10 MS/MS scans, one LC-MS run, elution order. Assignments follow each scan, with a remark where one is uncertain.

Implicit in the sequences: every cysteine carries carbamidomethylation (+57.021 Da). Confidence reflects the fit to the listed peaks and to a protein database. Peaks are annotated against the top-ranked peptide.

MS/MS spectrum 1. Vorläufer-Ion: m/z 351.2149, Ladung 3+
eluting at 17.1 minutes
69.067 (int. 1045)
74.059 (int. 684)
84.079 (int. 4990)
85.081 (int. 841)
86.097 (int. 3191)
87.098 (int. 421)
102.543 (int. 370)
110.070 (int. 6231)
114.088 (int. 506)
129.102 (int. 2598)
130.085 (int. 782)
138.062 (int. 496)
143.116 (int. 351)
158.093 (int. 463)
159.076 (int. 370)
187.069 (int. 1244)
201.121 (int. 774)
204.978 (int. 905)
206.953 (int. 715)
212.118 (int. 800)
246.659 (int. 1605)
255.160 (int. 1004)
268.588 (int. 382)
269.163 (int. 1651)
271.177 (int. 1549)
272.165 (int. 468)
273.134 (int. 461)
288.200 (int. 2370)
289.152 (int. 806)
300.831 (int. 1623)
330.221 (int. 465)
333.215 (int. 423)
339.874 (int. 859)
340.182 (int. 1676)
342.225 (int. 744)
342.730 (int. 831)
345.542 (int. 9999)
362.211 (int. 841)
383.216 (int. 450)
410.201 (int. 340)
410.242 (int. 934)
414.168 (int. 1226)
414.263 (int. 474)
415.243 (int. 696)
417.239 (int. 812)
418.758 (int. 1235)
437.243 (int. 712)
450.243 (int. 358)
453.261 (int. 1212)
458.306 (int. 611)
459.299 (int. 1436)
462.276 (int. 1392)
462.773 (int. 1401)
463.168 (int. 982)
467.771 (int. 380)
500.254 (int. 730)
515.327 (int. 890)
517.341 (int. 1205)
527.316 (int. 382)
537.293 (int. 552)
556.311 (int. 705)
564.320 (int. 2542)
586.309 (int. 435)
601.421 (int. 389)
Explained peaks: 345.542 (precursor-17^3+), 110.070 (imm H), 84.079 (imm K-17), 86.097 (imm L/I), 288.200 (y2), 269.163 (b5^2+), 271.177 (y2-17), 462.773 (y9^2+ M+1), 462.276 (y9^2+), 418.758 (y8^2+), 453.261 (y9-18^2+), 410.242 (y8-17^2+), 515.327 (y5), 85.081 (imm K-17 M+1), 362.211 (y7^2+), 201.121 (int(SL)), 458.306 (y4), 158.093 (y1-17)
Top hit: KSLAHGGLIR
Match probability: 0.55
Other possibilities: something unlisted - 0.45

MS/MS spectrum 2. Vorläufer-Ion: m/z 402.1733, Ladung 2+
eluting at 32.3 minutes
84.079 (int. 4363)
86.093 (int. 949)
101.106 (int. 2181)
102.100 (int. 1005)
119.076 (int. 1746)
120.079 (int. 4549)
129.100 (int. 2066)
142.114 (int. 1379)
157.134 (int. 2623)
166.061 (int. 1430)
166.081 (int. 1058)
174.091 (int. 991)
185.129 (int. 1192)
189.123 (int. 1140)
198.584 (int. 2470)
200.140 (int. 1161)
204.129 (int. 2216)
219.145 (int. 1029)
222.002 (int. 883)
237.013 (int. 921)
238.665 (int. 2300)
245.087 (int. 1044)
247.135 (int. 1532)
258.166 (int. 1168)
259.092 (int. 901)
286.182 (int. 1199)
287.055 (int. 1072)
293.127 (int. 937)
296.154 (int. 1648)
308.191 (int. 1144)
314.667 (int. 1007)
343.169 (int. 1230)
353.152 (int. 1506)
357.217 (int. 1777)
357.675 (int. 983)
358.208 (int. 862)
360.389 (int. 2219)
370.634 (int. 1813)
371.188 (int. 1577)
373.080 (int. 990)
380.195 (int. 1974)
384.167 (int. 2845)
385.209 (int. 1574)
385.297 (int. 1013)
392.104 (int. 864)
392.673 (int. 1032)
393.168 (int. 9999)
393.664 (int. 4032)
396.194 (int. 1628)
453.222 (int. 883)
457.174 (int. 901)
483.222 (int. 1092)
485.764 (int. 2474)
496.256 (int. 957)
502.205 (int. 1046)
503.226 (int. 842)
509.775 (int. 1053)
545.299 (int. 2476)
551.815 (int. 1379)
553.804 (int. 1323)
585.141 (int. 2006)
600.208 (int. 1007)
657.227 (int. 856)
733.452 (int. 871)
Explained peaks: no assignments
Top hit: unknown

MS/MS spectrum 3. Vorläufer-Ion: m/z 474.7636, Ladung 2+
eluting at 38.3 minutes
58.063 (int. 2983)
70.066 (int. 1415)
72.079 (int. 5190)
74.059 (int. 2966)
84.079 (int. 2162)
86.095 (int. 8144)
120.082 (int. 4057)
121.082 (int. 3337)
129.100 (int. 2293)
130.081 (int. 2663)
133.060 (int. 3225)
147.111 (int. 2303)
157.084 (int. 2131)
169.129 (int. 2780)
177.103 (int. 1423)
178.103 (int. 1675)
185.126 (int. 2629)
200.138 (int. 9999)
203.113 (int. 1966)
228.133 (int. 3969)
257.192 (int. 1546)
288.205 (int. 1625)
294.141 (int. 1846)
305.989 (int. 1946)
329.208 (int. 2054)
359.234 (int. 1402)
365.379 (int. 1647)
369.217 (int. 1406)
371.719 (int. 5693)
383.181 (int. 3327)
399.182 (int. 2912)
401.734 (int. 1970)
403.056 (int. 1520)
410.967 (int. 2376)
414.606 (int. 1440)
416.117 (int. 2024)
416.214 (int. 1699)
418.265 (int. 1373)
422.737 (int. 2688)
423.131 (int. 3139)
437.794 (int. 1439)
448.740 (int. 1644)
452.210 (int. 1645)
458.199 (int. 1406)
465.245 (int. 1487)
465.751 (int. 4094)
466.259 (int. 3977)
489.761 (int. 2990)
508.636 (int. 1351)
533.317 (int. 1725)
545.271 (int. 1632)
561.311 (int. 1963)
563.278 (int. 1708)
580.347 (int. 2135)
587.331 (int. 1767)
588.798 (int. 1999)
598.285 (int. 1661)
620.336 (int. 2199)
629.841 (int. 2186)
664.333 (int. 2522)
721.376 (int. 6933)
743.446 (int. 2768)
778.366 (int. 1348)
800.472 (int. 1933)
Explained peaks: 200.138 (a2), 86.095 (imm L/I), 721.376 (y7), 465.751 (precursor-18^2+), 120.082 (imm F), 228.133 (b2), 74.059 (imm T), 399.182 (b4-17), 620.336 (y6), 84.079 (imm K-17), 533.317 (y5), 563.278 (b5), 416.214 (b4), 545.271 (b5-18), 70.066 (imm P), 369.217 (y4-17)
Top hit: NLTSFKPAA
Match probability: 0.40
Other possibilities: something unlisted - 0.60

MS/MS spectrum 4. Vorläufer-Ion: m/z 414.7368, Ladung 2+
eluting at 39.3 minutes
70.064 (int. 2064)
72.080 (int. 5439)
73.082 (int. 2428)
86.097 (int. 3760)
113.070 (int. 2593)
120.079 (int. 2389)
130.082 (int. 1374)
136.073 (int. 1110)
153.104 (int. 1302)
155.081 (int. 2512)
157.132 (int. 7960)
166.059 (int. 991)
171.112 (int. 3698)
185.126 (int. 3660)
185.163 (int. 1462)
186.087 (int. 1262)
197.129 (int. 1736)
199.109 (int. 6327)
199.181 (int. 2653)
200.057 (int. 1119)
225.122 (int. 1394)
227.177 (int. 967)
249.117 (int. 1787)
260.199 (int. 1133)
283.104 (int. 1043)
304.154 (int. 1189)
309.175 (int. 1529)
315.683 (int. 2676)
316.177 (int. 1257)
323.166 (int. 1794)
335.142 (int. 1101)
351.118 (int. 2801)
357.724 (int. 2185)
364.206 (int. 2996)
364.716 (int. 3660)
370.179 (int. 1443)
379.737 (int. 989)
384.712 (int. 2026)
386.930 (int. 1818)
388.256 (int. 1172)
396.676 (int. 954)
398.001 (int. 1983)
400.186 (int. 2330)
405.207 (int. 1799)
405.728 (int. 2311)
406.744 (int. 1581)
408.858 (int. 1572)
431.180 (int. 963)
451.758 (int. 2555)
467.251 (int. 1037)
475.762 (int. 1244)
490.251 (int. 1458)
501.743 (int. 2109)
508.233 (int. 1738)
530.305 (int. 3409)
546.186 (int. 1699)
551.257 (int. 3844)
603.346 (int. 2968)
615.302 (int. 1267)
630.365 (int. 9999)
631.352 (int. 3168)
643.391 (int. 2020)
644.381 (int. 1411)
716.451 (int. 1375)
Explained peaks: no assignments
Top hit: no confident match

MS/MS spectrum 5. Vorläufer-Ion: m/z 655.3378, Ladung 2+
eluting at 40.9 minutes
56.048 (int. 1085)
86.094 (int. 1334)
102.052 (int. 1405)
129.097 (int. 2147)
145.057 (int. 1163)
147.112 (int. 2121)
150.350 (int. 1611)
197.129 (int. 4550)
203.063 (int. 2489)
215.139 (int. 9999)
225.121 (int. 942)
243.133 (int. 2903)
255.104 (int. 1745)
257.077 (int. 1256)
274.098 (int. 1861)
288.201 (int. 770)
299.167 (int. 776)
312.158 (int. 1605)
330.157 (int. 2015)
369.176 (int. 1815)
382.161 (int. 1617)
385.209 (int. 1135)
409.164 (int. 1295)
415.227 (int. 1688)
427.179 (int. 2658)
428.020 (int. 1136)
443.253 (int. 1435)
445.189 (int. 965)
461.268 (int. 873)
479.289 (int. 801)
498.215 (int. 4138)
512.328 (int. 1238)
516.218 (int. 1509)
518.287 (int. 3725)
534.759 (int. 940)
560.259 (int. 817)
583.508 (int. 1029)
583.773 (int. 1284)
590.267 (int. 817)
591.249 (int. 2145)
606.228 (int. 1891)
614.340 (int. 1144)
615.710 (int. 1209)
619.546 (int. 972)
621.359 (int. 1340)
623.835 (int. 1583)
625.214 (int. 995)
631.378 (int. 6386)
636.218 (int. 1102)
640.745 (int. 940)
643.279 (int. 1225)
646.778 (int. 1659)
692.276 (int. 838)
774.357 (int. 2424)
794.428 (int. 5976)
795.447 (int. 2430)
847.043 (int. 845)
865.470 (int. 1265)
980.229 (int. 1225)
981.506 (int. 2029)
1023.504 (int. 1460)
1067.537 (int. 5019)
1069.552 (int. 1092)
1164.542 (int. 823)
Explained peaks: 215.139 (a2), 631.378 (y5), 794.428 (y6), 1067.537 (y9), 243.133 (b2), 147.112 (y1), 86.094 (imm L/I), 865.470 (y7), 614.340 (y5-17), 225.121 (b2-18)
Top hit: EIAMAYEIEIK
Match probability: 0.40
Other possibilities: something unlisted - 0.60

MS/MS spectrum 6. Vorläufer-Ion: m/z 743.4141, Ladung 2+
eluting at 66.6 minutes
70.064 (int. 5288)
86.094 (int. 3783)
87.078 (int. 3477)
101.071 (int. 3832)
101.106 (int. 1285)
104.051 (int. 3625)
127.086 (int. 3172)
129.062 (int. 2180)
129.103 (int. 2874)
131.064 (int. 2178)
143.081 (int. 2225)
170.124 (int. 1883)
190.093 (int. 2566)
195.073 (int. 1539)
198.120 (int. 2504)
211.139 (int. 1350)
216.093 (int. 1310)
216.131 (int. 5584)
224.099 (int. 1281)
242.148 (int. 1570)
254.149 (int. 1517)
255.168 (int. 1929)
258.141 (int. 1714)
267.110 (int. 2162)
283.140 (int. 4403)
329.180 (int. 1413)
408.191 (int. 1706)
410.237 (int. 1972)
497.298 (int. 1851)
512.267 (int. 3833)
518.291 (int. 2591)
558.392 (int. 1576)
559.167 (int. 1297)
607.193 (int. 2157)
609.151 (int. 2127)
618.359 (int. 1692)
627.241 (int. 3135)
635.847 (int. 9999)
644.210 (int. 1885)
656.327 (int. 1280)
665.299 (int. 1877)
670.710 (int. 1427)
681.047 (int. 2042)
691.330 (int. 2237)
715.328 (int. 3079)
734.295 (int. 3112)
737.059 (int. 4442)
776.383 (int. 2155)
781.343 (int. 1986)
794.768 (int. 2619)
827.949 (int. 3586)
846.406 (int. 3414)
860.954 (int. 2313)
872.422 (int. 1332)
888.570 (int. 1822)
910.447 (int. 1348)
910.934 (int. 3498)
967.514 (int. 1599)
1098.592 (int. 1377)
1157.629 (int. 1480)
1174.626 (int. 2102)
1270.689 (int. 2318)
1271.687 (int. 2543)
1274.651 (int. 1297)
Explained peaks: 635.847 (y12^2+), 216.131 (b2), 70.064 (imm P), 86.094 (imm L/I), 129.103 (y1-18), 518.291 (y4), 1271.687 (y12 M+1), 198.120 (b2-18), 1270.689 (y12), 258.141 (y2-18), 254.149 (int(PGV)), 1098.592 (y10-18), 101.106 (imm K)
Top hit: SKPGVSALIDELEK
Match probability: 0.60
Other possibilities: something unlisted - 0.40

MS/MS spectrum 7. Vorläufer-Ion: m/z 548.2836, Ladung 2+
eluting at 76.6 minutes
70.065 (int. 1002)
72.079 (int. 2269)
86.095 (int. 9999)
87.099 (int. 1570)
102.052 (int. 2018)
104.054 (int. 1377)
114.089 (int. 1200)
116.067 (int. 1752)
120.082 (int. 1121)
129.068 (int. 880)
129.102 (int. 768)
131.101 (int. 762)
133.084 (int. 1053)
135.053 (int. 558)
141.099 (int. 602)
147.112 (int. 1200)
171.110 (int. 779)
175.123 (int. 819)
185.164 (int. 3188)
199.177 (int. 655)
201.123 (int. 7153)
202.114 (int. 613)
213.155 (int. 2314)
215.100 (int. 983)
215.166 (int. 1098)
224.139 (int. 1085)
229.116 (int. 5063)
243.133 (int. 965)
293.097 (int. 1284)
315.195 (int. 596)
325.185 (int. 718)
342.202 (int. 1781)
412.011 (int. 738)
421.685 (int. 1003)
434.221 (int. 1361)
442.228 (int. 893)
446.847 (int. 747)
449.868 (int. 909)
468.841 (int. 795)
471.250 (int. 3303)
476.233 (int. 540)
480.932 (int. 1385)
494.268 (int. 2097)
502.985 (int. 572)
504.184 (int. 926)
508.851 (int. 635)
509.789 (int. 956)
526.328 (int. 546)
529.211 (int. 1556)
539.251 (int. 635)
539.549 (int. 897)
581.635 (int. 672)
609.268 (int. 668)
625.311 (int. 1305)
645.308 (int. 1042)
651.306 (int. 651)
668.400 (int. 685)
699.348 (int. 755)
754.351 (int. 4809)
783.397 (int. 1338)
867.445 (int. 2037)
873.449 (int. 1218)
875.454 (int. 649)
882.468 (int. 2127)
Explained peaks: 86.095 (imm L/I), 201.123 (a2), 229.116 (b2), 754.351 (y6), 471.250 (b4), 494.268 (y4), 867.445 (y7), 342.202 (b3), 87.099 (imm L/I M+1), 104.054 (imm M), 434.221 (y7^2+), 625.311 (y5), 120.082 (imm F), 243.133 (int(IE))
Top hit: DLIEMFTAR
Match probability: 0.40
Other possibilities: something unlisted - 0.60

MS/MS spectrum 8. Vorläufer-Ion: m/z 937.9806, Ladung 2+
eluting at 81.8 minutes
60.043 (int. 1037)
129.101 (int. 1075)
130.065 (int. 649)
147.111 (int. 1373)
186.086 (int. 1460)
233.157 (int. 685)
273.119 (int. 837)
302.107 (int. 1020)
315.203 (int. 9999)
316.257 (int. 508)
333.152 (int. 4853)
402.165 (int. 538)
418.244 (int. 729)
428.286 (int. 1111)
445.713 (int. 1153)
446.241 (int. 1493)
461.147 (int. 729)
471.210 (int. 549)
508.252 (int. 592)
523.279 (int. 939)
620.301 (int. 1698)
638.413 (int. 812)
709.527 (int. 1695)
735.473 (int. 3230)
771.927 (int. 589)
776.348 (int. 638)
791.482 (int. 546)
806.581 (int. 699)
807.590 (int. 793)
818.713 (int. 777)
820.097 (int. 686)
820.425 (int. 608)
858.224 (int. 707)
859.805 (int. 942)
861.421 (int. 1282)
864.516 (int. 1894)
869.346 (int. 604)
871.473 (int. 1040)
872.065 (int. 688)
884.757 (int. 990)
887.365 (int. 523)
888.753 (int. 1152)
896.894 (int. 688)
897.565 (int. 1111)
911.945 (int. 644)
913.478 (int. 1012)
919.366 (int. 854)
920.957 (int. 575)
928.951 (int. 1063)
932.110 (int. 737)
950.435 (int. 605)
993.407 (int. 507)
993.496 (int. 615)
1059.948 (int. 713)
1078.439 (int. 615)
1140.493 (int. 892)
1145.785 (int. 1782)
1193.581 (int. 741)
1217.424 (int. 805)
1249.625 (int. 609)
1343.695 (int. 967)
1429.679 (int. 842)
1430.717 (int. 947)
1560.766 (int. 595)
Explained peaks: 315.203 (y3), 333.152 (b3), 735.473 (y7), 864.516 (y8), 620.301 (b6), 446.241 (b4), 186.086 (b2), 147.111 (y1), 428.286 (y4), 129.101 (y1-18), 60.043 (imm S), 1140.493 (b10), 1429.679 (b13-18), 638.413 (y6), 418.244 (a4), 1560.766 (b14)
Top hit: ANFLSSEDFEPPLIPAK
Match probability: 0.99
Share of listed intensity explained: 46%; Backbone bonds with an ion: 10 of 16; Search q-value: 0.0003; Source protein: Calnexin homolog (L484_004691, W9S9M2)

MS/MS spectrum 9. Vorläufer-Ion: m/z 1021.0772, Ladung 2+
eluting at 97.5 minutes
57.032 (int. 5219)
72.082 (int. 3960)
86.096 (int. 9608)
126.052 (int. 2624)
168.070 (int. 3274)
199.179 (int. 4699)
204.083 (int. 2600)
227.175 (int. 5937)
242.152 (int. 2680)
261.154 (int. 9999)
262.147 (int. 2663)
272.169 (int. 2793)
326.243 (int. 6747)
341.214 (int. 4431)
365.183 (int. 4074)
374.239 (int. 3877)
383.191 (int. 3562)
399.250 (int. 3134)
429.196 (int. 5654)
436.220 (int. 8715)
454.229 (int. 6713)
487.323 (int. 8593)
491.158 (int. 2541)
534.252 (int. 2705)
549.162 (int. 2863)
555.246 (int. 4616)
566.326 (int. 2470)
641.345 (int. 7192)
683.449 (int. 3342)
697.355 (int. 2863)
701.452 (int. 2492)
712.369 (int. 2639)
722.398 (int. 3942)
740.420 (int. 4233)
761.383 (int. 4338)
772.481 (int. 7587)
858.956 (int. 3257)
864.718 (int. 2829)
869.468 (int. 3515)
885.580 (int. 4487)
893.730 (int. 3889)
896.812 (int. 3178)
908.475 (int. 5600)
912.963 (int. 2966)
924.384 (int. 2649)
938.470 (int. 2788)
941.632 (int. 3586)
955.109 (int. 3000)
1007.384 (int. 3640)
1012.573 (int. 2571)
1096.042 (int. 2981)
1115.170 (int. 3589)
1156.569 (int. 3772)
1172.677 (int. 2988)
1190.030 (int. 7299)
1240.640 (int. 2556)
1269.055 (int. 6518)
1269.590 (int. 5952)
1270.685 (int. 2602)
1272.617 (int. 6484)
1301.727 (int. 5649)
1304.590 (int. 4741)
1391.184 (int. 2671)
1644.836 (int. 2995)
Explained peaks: no assignments
Top hit: unassigned

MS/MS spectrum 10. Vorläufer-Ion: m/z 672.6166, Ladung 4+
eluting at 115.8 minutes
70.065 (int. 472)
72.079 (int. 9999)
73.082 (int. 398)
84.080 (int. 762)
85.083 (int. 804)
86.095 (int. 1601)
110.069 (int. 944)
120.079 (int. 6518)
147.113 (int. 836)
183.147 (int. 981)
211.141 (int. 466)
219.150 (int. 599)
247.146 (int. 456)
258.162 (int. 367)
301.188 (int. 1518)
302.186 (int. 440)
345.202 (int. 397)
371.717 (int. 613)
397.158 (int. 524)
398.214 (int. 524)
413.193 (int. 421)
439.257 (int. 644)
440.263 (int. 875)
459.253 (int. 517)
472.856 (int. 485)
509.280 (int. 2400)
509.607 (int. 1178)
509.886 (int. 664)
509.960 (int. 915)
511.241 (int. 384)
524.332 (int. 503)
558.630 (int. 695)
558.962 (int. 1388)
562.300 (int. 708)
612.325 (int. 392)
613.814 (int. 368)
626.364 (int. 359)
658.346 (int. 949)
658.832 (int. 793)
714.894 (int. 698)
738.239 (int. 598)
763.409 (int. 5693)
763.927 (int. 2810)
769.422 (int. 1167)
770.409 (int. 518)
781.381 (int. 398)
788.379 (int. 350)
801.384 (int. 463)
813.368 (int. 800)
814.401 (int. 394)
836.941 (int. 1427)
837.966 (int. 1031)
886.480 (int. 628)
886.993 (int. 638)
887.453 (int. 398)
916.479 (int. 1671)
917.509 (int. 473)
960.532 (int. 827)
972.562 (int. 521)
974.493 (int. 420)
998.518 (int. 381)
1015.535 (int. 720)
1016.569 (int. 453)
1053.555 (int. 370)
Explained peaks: no assignments
Top hit: none found

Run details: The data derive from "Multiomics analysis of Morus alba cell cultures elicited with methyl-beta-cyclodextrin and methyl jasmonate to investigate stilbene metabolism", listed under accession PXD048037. The specimen is from Morus alba. Sample details: material: suspension culture cells; extract: total protein, phenol extraction, tryptic digest; time: 24 h. Digestion enzyme: trypsin. Instrument: 6550 iFunnel Q-TOF LC/MS, CID.